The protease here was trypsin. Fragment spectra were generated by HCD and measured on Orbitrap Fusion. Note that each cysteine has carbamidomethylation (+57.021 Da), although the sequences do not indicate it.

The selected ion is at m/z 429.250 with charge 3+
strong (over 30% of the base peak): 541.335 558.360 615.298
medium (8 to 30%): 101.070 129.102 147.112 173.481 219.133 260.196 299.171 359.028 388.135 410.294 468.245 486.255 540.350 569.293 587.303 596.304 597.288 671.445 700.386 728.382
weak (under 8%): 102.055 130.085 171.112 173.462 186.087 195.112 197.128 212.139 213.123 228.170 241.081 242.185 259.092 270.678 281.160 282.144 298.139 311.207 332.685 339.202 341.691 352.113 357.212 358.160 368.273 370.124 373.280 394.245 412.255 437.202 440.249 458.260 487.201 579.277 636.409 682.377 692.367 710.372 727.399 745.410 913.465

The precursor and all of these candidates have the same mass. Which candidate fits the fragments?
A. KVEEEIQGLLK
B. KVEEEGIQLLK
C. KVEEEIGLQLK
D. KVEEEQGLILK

A, namely KVEEEIQGLLK. Ion types: b and y; matched: 11 for A, 9 for B, 9 for C and 9 for D.

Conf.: secure
Assignments: [(101.070, "imm Q"), (102.055, "imm E"), (129.102, "y1-H2O+"), (130.085, "y1-NH3+"), (147.112, "y1+"), (171.112, "GL internal"), (186.087, "QG internal"), (228.170, "b2+"), (241.081, "EE-H2O internal"), (242.185, "y2-H2O+"), (259.092, "EE internal"), (260.196, "y2+"), (299.171, "IQG internal"), (339.202, "b3-H2O+"), (357.212, "b3+"), (358.160, "VEE internal"), (370.124, "EEE-H2O internal"), (373.280, "y3+"), (388.135, "EEE internal"), (412.255, "IQGL internal"), (458.260, "a4+"), (468.245, "b4-H2O+"), (486.255, "b4+"), (487.201, "VEEE internal"), (541.335, "y5-NH3+"), (558.360, "y5+"), (587.303, "a5+"), (597.288, "b5-H2O+"), (615.298, "b5+"), (671.445, "y6+"), (700.386, "a6+"), (710.372, "b6-H2O+"), (728.382, "b6+"), (913.465, "b8+")]